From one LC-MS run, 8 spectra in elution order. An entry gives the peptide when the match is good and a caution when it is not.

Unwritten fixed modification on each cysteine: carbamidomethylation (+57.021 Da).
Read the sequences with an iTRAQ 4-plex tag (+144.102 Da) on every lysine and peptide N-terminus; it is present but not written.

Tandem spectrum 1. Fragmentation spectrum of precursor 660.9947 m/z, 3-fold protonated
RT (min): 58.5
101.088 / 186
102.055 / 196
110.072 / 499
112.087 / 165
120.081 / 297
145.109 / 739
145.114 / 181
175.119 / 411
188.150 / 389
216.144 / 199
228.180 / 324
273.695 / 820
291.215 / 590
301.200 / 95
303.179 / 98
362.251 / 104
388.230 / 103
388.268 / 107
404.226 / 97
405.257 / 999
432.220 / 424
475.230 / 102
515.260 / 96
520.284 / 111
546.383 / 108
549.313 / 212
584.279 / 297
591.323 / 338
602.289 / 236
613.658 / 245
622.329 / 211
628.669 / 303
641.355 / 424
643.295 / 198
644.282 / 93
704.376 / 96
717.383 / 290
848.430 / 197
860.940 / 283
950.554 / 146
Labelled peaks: 291.215 y1 +K, 405.257 y2 +N, 520.284 y3 +D, 591.323 y4 +A, 950.554 y6 +SK, 549.313 y7++ +F, 641.355 y9++ +PS, 216.144 b1 +A, 303.179 b2 +S, 432.220 b3 +E, 388.230 y2-NH3, 515.260 b4-H2O, 602.289 b5-H3PO4, 188.150 a1, 404.226 a3, 102.055 Imm-E, 120.081 Imm-F, 145.109 whole tag
Peptide call: ASETS(+79.97)PSFSKADNK (probable, 90%); or ASET(+79.97)SPSFSKADNK (unlikely, 10%)
The peaks do not settle the modification site.
Elemental formula: C73[13C]9H134N20[15N]3O31P
Residues whose order the peaks leave open: T4-S5, P6-S7, S9-K10

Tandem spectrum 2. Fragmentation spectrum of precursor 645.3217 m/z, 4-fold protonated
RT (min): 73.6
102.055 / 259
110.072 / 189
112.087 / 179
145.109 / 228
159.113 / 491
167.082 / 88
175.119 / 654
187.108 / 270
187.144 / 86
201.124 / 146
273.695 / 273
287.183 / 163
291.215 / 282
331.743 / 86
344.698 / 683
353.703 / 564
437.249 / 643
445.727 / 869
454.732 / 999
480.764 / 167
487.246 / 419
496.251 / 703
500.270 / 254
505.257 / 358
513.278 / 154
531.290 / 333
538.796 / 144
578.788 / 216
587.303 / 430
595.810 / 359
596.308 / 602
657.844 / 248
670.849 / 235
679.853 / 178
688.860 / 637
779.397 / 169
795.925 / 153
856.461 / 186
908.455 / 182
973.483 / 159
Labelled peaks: 175.119 y1 +R, 437.249 y8++, 480.764 y9++ +S, 531.290 y10++ +T, 595.810 y11++ +E, 688.860 y13++ +SV, 795.925 y15++ +TL, 856.461 y8-NH3, 679.853 y13-H2O++, 287.183 b3-H3PO4++, 344.698 b4-H3PO4++, 445.727 b6-H3PO4++, 496.251 b7-H3PO4++, 596.308 b9-H3PO4++, 159.113 int. SV-CO, 187.108 int. SV, 201.124 int. LS, 102.055 Imm-E, 112.087 Imm-R-NH3, 145.109 whole tag
Peptide call: S(+79.97)KSDSDTLSVETSPSSVATRR (possible, 45%); or SKS(+79.97)DSDTLSVETSPSSVATRR (unlikely, 25%); or SKSDSDT(+79.97)LSVETSPSSVATRR (unlikely, 10%); or SKSDSDTLS(+79.97)VETSPSSVATRR (unlikely, 10%)
The peaks do not settle the modification site.

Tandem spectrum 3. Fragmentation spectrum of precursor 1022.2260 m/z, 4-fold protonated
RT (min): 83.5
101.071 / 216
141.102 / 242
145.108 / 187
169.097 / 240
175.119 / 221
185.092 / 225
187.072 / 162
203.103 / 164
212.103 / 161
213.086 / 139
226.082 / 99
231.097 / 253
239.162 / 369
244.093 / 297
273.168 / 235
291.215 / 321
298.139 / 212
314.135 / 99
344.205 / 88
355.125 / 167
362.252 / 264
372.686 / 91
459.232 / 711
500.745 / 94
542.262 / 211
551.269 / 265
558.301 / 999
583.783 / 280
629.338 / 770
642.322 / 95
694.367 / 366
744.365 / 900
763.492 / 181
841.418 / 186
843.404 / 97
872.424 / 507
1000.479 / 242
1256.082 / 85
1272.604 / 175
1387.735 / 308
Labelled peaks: 291.215 y1 +K, 362.252 y2 +A, 763.492 y4 +KE, 273.168 b1 +Q, 344.205 b2 +A, 459.232 b3 +D, 558.301 b4 +V, 629.338 b5 +A, 744.365 b6 +D, 872.424 b7 +Q, 1000.479 b8 +Q, 1387.735 y10-H3PO4, 694.367 y10-H3PO4++, 1272.604 y21-H3PO4++, 141.102 int. PA-CO, 169.097 int. PA, 185.092 int. SP, 187.072 int. AD, 203.103 int. TT, 213.086 int. TE-H2O, 231.097 int. TE, 244.093 int. DQ, 298.139 int. PAE, 101.071 Imm-Q, 145.108 whole tag
Peptide call: QADVADQQTTELPAENGETENQSPAS(+79.97)EEEKEAK (probable, 85%)
Elemental formula: C156[13C]9H266N44[15N]3O71P
Residues whose order the peaks leave open: T9-E29, K30-E31

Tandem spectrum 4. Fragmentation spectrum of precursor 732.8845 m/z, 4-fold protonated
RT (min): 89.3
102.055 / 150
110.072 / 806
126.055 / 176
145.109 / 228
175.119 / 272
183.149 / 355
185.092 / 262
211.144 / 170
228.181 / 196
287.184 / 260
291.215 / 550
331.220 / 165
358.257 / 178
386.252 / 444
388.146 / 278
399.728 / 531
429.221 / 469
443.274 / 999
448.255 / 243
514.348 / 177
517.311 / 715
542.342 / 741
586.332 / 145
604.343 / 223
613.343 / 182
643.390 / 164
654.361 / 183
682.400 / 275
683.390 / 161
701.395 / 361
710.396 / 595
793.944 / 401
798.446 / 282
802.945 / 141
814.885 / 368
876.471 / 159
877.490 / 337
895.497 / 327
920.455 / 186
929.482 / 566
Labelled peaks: 291.215 y1 +K, 517.311 y3 +PE, 604.343 y4 +S, 701.395 y5 +P, 798.446 y6 +P, 399.728 y6++, 895.497 y7 +P, 448.255 y7++, 802.945 y12++, 287.184 b2 +AA, 386.252 b3 +V, 443.274 b4 +G, 542.342 b5 +V, 643.390 b6 +T, 929.482 b9 +GND, 586.332 y4-H2O, 683.390 y5-H2O, 877.490 y7-H2O, 793.944 y12-H2O++, 682.400 b7-H2O, 358.257 a3, 514.348 a5, 185.092 int. PS, 388.146 int. TGND, 613.343 int. PNKE, 710.396 int. PPNKE, 102.055 Imm-E, 145.109 whole tag
Peptide call: AAVGVTGNDITT(+79.97)PPNKEPPPSPEK (likely, 80%); or AAVGVTGNDIT(+79.97)TPPNKEPPPSPEK (unlikely, 20%)
The peaks do not settle the modification site.

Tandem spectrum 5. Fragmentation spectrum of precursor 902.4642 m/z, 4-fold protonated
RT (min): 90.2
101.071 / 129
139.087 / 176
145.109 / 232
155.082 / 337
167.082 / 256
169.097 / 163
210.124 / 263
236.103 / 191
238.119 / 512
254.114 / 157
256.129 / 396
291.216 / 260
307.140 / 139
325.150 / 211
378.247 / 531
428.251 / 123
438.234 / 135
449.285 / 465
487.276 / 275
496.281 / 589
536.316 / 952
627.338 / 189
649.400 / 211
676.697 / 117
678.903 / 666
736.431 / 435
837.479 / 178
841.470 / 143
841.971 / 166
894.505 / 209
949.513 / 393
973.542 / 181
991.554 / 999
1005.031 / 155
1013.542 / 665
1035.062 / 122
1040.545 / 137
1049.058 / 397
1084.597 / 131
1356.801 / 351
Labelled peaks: 291.216 y1 +K, 378.247 y2 +S, 449.285 y3 +A, 536.316 y4 +S, 649.400 y5 +L, 736.431 y6 +S, 837.479 y7 +T, 894.505 y8 +G, 991.554 y9 +P, 496.281 y9++, 428.251 b5++, 1084.597 b8 +SAA, 1356.801 b9 +K, 678.903 b9++, 841.470 b12++ +PNN, 949.513 b14++ +SE, 1013.542 b15++ +Q, 1049.058 b16++ +A, 973.542 y9-H2O, 487.276 y9-H2O++, 1005.031 b15-NH3++, 1040.545 b16-NH3++, 155.082 int. PG, 169.097 int. AP, 238.119 int. APS-H2O, 256.129 int. APS, 101.071 Imm-Q, 145.109 whole tag, 841.971 b12++ 13C
Peptide call: KFSGFSAAKPNNSEQAPSS(+79.97)PAPGTSLSASK (likely, 80%); or KFSGFSAAKPNNSEQAPS(+79.97)SPAPGTSLSASK (unlikely, 20%)
The peaks do not settle the modification site.

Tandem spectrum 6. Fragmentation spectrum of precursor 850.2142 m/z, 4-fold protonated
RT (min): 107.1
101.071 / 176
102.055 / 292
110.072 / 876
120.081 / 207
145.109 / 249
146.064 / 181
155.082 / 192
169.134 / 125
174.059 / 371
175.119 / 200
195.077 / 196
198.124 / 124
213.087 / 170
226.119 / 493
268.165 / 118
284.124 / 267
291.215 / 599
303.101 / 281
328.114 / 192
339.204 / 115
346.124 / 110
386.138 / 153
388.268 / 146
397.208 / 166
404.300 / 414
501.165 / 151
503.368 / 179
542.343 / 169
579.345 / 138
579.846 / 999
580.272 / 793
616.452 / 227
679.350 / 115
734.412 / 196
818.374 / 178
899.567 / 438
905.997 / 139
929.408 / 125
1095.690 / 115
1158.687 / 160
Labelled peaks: 291.215 y1 +K, 404.300 y2 +L, 503.368 y3 +V, 616.452 y4 +L, 899.567 y7 +PAD, 1095.690 y9 +PV, 1158.687 b7-H3PO4, 579.846 b7-H3PO4++, 734.412 b10-H3PO4++, 905.997 b13-H3PO4++, 213.087 int. PD, 268.165 int. VPA, 284.124 int. PAD, 328.114 int. DTE-H2O, 346.124 int. DTE, 397.208 int. PADL, 101.071 Imm-Q, 102.055 Imm-E, 110.072 Imm-H, 145.109 whole tag
Peptide call: AEKGEKT(+79.97)PPDTELHQEPVPADLVLK (probable, 90%)
Elemental formula: C137[13C]12H246N35[15N]4O48P
Residues whose order the peaks leave open: A1-E16, P17-V18, P19-D21

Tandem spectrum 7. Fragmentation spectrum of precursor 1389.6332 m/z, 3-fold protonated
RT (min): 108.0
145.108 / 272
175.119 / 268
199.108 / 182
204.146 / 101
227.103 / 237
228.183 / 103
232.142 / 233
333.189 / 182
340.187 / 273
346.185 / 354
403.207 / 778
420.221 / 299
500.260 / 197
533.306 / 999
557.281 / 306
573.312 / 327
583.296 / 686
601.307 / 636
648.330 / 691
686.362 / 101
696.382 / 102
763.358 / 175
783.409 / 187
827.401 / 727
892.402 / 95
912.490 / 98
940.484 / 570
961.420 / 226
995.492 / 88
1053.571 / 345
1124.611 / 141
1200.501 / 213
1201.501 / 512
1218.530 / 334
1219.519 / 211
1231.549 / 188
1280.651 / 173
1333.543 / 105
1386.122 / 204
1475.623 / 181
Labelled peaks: 175.119 y1 +R, 333.189 y3 +AS, 420.221 y4 +S, 533.306 y5 +L, 648.330 y6 +D, 763.358 y7 +D, 892.402 y8 +E, 232.142 b1 +S, 346.185 b2 +N, 403.207 b3 +G, 500.260 b4 +P, 601.307 b5 +T, 827.401 b7 +PE, 940.484 b8 +L, 1053.571 b9 +L, 1124.611 b10 +A, 961.420 y9-H3PO4, 1218.530 y11-H3PO4, 1333.543 y12-H3PO4, 1475.623 y14-H3PO4, 1231.549 y22-H3PO4++, 1386.122 y25-H3PO4++, 583.296 b5-H2O, 1280.651 b12-H2O, 204.146 a1, 573.312 a5, 912.490 a8, 199.108 int. PT, 227.103 int. PE, 340.187 int. PEL, 686.362 int. PDNKS, 696.382 int. PPDNK, 783.409 int. PPDNKS, 145.108 whole tag
Peptide call: SNGPTPELLASSPPDNKSPDEATAADQES(+79.97)EDDLSASR (confident, 98%)
Elemental formula: C162[13C]6H269N46[15N]2O73P
Residues whose order the peaks leave open: P6-E7, S11-S29, A35-S36

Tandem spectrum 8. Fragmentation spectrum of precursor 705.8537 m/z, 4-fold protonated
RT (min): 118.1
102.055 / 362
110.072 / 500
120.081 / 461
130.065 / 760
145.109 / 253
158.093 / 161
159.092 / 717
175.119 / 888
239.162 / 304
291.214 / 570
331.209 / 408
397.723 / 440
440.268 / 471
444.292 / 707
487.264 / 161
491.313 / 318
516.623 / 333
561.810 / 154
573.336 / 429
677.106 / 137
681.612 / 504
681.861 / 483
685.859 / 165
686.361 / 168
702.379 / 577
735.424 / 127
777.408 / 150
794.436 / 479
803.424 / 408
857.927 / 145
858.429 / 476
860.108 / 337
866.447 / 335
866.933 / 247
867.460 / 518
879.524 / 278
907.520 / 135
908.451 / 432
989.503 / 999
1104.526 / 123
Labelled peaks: 175.119 y1 +R, 331.209 y3 +GV, 444.292 y4 +L, 573.336 y5 +E, 702.379 y6 +E, 803.424 y7 +T, 989.503 y8 +W, 1104.526 y9 +D, 794.436 b6, 397.723 b6++, 907.520 b7 +L, 561.810 b10++ +TGG, 158.093 y1-NH3, 857.927 y16-H3PO4++, 908.451 y17-H3PO4++, 777.408 b6-NH3, 867.460 b16-H3PO4++, 879.524 a7, 102.055 Imm-E, 110.072 Imm-H, 159.092 Imm-W, 145.109 whole tag
Peptide call: HRLEGGLTGGLSRS(+79.97)ADWTEELGVR (possible, 50%); or HRLEGGLTGGLS(+79.97)RSADWTEELGVR (possible, 45%)
The peaks do not settle the modification site.

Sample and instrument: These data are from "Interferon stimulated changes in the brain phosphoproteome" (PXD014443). Organism: Mus musculus. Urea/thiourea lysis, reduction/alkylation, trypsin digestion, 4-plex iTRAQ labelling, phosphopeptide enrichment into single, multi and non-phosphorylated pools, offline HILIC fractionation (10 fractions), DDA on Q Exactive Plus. Recorded for this sample: material: primary astrocytes; extract: singly phosphorylated peptides; fraction: 2. Proteins were digested with trypsin.